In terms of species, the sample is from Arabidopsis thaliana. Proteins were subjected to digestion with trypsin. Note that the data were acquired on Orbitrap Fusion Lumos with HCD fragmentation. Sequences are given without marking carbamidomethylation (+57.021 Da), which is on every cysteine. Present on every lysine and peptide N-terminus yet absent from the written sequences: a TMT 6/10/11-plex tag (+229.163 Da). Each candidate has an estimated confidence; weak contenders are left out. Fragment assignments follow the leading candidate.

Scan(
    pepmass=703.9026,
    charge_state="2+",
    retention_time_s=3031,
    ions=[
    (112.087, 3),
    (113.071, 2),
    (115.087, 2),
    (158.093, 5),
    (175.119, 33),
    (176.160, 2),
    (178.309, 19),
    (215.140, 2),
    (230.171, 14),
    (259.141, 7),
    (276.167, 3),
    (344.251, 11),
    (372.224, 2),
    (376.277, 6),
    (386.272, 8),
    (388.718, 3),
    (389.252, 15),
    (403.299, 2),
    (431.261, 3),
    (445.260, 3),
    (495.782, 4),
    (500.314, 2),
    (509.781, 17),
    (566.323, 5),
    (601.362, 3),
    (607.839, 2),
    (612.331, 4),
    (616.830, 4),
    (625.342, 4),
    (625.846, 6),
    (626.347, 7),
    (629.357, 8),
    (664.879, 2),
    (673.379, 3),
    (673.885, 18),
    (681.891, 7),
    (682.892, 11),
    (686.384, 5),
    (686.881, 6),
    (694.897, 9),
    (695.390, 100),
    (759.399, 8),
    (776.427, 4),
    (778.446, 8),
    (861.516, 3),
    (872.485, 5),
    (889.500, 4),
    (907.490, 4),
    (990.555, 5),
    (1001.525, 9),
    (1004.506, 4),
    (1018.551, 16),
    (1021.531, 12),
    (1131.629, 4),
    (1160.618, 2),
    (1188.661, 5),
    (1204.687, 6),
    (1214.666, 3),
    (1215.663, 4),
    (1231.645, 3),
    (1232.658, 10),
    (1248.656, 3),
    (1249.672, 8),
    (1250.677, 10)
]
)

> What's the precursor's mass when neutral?
Computed: 1405.791 Da. Method: (m/z − 1.00728) × 2.

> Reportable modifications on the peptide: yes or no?
Negative.

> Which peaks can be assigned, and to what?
[(695.390, "prec-17^2+"), (175.119, "y1"), (509.781, "b6^2+"), (1018.551, "b6"), (389.252, "y3"), (230.171, "tag ion"), (1021.531, "y8"), (694.897, "prec-18^2+"), (1001.525, "b6-17"), (778.446, "y6"), (386.272, "b1"), (759.399, "b4-17"), (629.357, "b3"), (259.141, "y2-17"), (872.485, "b5-17"), (566.323, "b7^2+"), (990.555, "a6"), (158.093, "y1-17"), (612.331, "b3-17"), (1215.663, "b8-17"), (776.427, "b4"), (1131.629, "b7"), (907.490, "y7"), (1004.506, "y8-17"), (1214.666, "b8-18"), (388.718, "b4^2+"), (445.260, "b5^2+"), (276.167, "y2"), (601.362, "a3"), (112.087, "imm. R-17"), (500.314, "b2"), (607.839, "b8-18^2+"), (215.140, "LT internal"), (372.224, "y3-17")]

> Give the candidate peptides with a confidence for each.
RNEFIELTR
Estimated probability: 0.99
Other contenders: none

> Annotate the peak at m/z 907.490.
m/z 907.490 is y7: the last 7 residues (EFIELTR), charge 1+.

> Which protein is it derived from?
DPP6 N-terminal domain-like protein (C24_LOCUS2217, A0A5S9VGT3), residues 349 to 357; it is shared, with other genes numbering 3.

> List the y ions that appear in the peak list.
y1, y2, y3, y6, y7 and y8.